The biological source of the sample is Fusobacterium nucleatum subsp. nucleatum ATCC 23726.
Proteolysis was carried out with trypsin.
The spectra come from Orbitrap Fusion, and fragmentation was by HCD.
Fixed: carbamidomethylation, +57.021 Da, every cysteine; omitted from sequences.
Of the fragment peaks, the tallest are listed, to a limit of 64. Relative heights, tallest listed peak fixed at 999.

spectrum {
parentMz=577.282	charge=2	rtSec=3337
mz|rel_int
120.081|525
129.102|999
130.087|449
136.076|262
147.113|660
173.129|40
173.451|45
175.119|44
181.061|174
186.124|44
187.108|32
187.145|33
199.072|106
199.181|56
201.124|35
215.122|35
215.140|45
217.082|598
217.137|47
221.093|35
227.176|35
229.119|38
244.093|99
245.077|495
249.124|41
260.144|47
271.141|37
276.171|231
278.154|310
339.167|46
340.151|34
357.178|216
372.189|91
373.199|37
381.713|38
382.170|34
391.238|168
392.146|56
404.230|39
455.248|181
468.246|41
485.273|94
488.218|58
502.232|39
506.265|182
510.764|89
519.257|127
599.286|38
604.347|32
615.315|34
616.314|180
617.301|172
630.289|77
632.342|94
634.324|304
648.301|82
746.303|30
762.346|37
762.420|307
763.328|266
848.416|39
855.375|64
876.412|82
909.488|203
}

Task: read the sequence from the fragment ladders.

The precursor has m/z 577.282 and charge 2+, which gives a neutral mass of 1152.549 Da.

y series, read from the C-terminus, starting from water plus a proton (19.018):
y1 147.113: +128.095 = K
y2 278.154: +131.041 = M
y3 391.238: +113.084 = L/I
y4 506.265: +115.027 = D
y5 634.324: +128.059 = Q
y6 762.420: +128.096 = K
y7 909.488: +147.068 = F
Delta (MH+ - last y): 244.07 = a gap that fits D + E, or M(+15.99) + P (order open)

b-ion series, N-terminus onward, starting at 1.007 (a proton):
b2 245.077: +244.070 = a gap that fits D + E, or M(+15.99) + P (order open)
b3 392.146: +147.069 = F
b5 648.301: +256.155 = a gap that fits K + Q (order open)
b6 763.328: +115.027 = D
b7 876.412: +113.084 = L/I
Mass difference, last b ion to MH+ minus H2O: 259.13 = a gap that fits K + M (order open)

Result: [244.070 Da]FKQDLMK, incomplete where a mass is shown. Each L may be isoleucine.

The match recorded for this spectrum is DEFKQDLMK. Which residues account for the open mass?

244.070 Da is DE, whose residues add up to 244.070.
Total: 1152.549 Da calculated, 1152.549 Da from the precursor.

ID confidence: 99%
Peak labels: 120.081 -> imm(F); 129.102 -> y1-H2O; 130.087 -> y1-NH3; 147.113 -> y1; 201.124 -> int DL-CO; 217.082 -> a2; 229.119 -> int DL; 244.093 -> int QD; 245.077 -> b2; 260.144 -> y2-H2O; 276.171 -> int FK; 278.154 -> y2; 357.178 -> int QDL; 372.189 -> int KQD; 373.199 -> y6-NH3^2; 381.713 -> y6^2; 382.170 -> b6^2; 391.238 -> y3; 392.146 -> b3; 404.230 -> int FKQ; 455.248 -> y7^2; 485.273 -> int KQDL; 488.218 -> int QDLM; 502.232 -> b4-H2O; 506.265 -> y4; 510.764 -> y8-H2O^2; 519.257 -> int FKQD; 616.314 -> y5-H2O; 617.301 -> y5-NH3; 630.289 -> b5-H2O; 634.324 -> y5; 648.301 -> b5; 746.303 -> b6-NH3; 762.420 -> y6; 763.328 -> b6; 848.416 -> a7; 876.412 -> b7; 909.488 -> y7